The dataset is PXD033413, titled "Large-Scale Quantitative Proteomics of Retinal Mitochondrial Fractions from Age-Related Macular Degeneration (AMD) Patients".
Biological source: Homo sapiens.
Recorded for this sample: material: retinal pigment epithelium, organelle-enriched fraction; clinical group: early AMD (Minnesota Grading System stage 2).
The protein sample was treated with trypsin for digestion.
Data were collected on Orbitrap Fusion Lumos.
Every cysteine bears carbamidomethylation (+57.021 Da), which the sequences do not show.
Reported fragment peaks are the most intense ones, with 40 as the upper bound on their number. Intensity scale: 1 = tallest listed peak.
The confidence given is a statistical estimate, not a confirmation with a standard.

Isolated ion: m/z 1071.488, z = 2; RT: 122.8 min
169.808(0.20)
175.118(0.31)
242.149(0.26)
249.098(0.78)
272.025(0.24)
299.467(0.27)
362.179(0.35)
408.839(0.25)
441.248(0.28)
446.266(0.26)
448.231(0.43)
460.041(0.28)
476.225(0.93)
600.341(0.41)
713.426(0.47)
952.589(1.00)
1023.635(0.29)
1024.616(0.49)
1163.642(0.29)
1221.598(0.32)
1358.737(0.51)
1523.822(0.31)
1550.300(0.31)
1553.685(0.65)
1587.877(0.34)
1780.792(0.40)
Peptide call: [Glu->pyro-Glu]-EHINLGCDMDFDIAGPSIR, tentative
Observed mass: 2140.961 Da
Fragment ions: y1 (175.12) | int IAG (242.15) | b2 (249.10) | b3 (362.18) | a4 (448.23) | b4 (476.23) | y6 (600.34) | y7 (713.43) | y11 (1221.60) | y14 (1553.69) | y16 (1780.79)